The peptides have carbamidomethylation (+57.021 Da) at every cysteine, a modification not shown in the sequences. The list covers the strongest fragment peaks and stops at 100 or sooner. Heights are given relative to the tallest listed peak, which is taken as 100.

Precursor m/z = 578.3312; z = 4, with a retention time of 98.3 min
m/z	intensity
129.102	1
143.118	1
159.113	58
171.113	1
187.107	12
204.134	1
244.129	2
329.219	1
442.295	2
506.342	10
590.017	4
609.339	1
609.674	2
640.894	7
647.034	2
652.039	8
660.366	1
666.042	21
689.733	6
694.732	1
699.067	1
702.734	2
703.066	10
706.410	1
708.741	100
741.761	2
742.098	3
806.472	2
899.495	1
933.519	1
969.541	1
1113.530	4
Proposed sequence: SVGLADRSLMPGDVVRRLIAGK
Est. probability: 99%
Mods: none; Calculated mass: 2309.3002 Da; Precursor error: -1.9 ppm; Intensity explained: 85%; Bond coverage: 10 of 21; Species: Trichoplusia ni; Order not fixed by the main ion series: A5-D6, S8-L9, P11-D13, V14-A20, G21-K22
What each peak is: {"129.102": "y1-18", "143.118": "int(GL-28)", "159.113": "a2", "171.113": "int(GL)", "187.107": "b2", "204.134": "y2", "244.129": "b3", "506.342": "y9^2", "590.017": "y16^3", "640.894": "y12^2", "652.039": "y18^3", "689.733": "y19^3", "703.066": "b20^3", "706.410": "y13^2", "708.741": "y20^3", "741.761": "y21^3", "742.098": "y21^3 iso1", "806.472": "y15^2", "899.495": "b9", "933.519": "y17-17^2"}

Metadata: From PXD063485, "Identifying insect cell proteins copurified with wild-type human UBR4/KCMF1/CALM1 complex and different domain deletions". Taxonomy: Trichoplusia ni. Conditions of this sample: strain: High Five cells; material: purified recombinant human UBR4/KCMF1/CALM1 complex with copurified insect proteins; extract: HisTrap affinity and size-exclusion purification. Protease: trypsin. The measurements used Orbitrap Exploris 480 as the mass spectrometer and HCD for fragmentation.